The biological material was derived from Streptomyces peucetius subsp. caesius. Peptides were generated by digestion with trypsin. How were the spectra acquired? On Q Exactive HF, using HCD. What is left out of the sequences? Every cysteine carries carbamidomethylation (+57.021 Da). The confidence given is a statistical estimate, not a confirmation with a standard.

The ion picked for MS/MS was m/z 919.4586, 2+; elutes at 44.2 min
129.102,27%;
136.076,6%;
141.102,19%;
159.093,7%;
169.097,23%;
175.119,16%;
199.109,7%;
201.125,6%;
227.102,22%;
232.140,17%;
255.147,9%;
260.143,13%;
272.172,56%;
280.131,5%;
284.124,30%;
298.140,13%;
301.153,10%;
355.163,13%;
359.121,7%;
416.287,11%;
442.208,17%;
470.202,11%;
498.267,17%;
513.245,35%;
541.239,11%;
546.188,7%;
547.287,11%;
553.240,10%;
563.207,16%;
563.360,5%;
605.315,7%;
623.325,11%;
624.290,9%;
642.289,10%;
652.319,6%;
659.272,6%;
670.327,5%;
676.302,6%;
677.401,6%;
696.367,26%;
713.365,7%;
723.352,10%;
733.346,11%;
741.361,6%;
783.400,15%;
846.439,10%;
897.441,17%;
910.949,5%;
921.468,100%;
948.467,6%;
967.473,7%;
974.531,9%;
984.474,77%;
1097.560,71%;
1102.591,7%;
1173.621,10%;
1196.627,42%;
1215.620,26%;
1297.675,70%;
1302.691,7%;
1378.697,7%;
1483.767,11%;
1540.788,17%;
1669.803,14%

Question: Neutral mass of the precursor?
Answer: Take the m/z, subtract 1.00728, multiply what remains by 2, and you get 1836.903 Da.

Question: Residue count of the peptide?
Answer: 17 residues in total.

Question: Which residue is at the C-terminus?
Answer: R (arginine).

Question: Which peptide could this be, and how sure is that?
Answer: APEGWTVISNSPTPEPR
How sure: 0.99
Close rivals: none close

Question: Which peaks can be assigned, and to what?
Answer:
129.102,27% n/a;
136.076,6% n/a;
141.102,19% a2;
159.093,7% Imm-W;
169.097,23% b2;
175.119,16% y1;
199.109,7% int(PT);
201.125,6% int(TV);
227.102,22% int(PE);
232.140,17% n/a;
255.147,9% y2-NH3;
260.143,13% n/a;
272.172,56% y2;
280.131,5% b3-H2O;
284.124,30% int(PEG);
298.140,13% b3;
301.153,10% n/a;
355.163,13% b4;
359.121,7% n/a;
416.287,11% n/a;
442.208,17% n/a;
470.202,11% int(PEGW);
498.267,17% y4;
513.245,35% a5;
541.239,11% b5;
546.188,7% n/a;
547.287,11% n/a;
553.240,10% n/a;
563.207,16% n/a;
563.360,5% n/a;
605.315,7% n/a;
623.325,11% n/a;
624.290,9% n/a;
642.289,10% b6;
652.319,6% n/a;
659.272,6% n/a;
670.327,5% n/a;
676.302,6% n/a;
677.401,6% n/a;
696.367,26% y6;
713.365,7% a7;
723.352,10% b7-H2O;
733.346,11% n/a;
741.361,6% b7;
783.400,15% y7;
846.439,10% n/a;
897.441,17% y8;
910.949,5% parent-NH3^2;
921.468,100% n/a;
948.467,6% n/a;
967.473,7% n/a;
974.531,9% n/a;
984.474,77% y9;
1097.560,71% y10;
1102.591,7% n/a;
1173.621,10% n/a;
1196.627,42% y11;
1215.620,26% n/a;
1297.675,70% y12;
1302.691,7% n/a;
1378.697,7% n/a;
1483.767,11% y13;
1540.788,17% y14;
1669.803,14% n/a